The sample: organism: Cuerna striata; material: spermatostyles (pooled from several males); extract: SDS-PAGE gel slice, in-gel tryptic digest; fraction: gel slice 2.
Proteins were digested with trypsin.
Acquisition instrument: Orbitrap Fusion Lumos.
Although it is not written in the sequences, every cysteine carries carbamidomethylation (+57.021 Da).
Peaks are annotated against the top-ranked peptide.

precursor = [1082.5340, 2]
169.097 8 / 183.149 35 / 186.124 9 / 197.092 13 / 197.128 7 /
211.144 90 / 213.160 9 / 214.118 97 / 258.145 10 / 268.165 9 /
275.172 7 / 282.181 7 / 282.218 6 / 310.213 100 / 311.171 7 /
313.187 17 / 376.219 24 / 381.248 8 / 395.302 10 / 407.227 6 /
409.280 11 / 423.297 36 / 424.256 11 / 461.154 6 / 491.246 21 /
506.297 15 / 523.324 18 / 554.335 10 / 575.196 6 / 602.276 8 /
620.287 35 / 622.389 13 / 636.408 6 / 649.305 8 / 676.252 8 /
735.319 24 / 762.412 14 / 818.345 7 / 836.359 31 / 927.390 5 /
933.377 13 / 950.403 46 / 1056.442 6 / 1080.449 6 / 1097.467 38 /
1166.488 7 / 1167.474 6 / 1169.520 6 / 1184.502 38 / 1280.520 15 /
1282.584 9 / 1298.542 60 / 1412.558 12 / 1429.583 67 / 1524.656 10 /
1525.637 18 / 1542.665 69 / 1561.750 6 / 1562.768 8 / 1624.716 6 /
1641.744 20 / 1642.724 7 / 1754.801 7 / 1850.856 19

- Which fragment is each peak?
  * 275.172 = y2 +QK
* 376.219 = y3 +T
* 491.246 = y4 +D
* 620.287 = y5 +E
* 735.319 = y6 +D
* 836.359 = y7 +T
* 950.403 = y8 +N
* 1097.467 = y9 +F
* 1184.502 = y10 +S
* 1298.542 = y11 +N
* 1429.583 = y12 +M
* 1542.665 = y13 +L
* 1641.744 = y14 +V
* 1754.801 = y15 +L
* 214.118 = b2 +VN
* 313.187 = b3 +V
* 523.324 = b5 +PL
* 622.389 = b6 +V
* 258.145 = y2-NH3
* 602.276 = y5-H2O
* 818.345 = y7-H2O
* 933.377 = y8-NH3
* 1080.449 = y9-NH3
* 1166.488 = y10-H2O
* 1167.474 = y10-NH3
* 1280.520 = y11-H2O
* 1412.558 = y12-NH3
* 1524.656 = y13-H2O
* 1525.637 = y13-NH3
* 1624.716 = y14-NH3
* 197.092 = b2-NH3
* 506.297 = b5-NH3
* 186.124 = a2
* 183.149 = PL-CO internal
* 197.128 = VP internal
* 211.144 = PL internal
* 213.160 = LV internal
* 310.213 = VPL internal
* 311.171 = NVP internal
* 409.280 = VPLV internal
* 423.297 = PLVL internal
* 424.256 = NVPL internal
* 461.154 = TDED internal
* 554.335 = PLVLM internal

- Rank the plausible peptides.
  {"VNVPLVLMNSFNTDEDTQK": "99%"}